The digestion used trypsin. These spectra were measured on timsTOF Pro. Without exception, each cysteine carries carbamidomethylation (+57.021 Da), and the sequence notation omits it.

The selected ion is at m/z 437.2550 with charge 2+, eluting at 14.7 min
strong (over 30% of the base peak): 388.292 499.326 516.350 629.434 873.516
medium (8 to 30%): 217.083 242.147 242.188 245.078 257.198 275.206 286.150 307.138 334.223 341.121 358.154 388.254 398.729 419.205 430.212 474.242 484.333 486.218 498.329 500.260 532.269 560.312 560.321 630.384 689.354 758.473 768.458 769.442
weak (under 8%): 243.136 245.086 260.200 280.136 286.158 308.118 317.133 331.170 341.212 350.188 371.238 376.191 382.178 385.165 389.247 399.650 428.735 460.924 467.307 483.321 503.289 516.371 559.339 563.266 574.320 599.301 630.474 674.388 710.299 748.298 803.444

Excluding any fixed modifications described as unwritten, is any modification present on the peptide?
The answer is no.

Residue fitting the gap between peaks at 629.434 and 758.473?
Subtraction gives 129.039, which matches the residue mass of glutamate (E) (129.043).

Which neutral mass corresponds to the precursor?
872.495 Da, obtained as 2 × (m/z − 1.00728).

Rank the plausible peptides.
1. DELQLKK (99%)

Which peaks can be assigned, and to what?
- y5, 629.434
- y3, 388.292
- y4-17, 499.326
- y4, 516.350
- a2, 217.083
- b2, 245.078
- b4, 486.218
- y2, 275.206
- b3, 358.154
- y6, 758.473
- y2-18, 257.198
- int(LQ), 242.147
- int(LK), 242.188
- b5, 599.301
- p-17^2, 428.735

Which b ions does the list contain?
b2, b3, b4 and b5.

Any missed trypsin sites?
Total missed: 1 (after K6).

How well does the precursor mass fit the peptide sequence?
m/z calculated: 437.2556. Resulting error: -1.5 ppm.